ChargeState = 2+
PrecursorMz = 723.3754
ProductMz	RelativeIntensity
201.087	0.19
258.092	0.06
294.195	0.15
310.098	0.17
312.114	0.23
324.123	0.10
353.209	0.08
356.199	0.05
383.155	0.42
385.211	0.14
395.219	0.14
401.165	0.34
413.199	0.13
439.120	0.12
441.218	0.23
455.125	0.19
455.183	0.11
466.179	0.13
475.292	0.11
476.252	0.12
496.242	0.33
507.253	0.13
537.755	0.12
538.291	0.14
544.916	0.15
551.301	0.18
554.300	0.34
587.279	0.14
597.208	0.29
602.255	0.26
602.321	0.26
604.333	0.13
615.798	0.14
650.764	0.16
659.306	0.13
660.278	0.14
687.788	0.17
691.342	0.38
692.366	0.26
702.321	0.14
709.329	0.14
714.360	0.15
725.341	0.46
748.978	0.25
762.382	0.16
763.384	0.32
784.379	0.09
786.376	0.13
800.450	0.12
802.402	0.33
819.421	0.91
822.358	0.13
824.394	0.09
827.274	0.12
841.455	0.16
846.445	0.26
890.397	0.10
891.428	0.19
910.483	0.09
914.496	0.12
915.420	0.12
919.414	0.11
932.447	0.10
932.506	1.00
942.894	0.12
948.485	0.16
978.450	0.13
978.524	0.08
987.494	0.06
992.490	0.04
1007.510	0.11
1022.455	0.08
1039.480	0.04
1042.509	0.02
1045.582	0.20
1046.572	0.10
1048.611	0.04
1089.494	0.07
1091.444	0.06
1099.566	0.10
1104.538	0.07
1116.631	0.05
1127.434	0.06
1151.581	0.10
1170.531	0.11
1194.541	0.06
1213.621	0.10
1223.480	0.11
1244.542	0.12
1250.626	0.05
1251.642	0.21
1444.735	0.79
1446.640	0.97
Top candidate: EAEALIQSEQLSK - 0.99
Mods: none
Theoretical neutral mass: 1444.7409 Da
Intensity explained: 27%
Bond coverage: 7 of 12
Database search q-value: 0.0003
Neutral mass: 1444.736 Da
Stretches of unproven order: E1-A2, Q7-S8, Q10-K13
Explained peaks: 201.087 b2; 312.114 b3-18; 383.155 b4-18; 385.211 int AEAL; 401.165 b4; 475.292 y4; 496.242 b5-18; 604.333 y5; 714.360 p-18(2+); 802.402 y7-17; 819.421 y7; 914.496 y8-18; 932.506 y8; 1045.582 y9; 1116.631 y10

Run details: Material from Mus musculus was analysed. Recorded for this sample: material: sperm from caudal epididymis; time: 8 weeks old; multiplexed genotypes: Tmem232 knockout and wild type. Protease for the digest: trypsin. MS used: timsTOF Pro. Note that fragments of known charge are reported as if singly charged.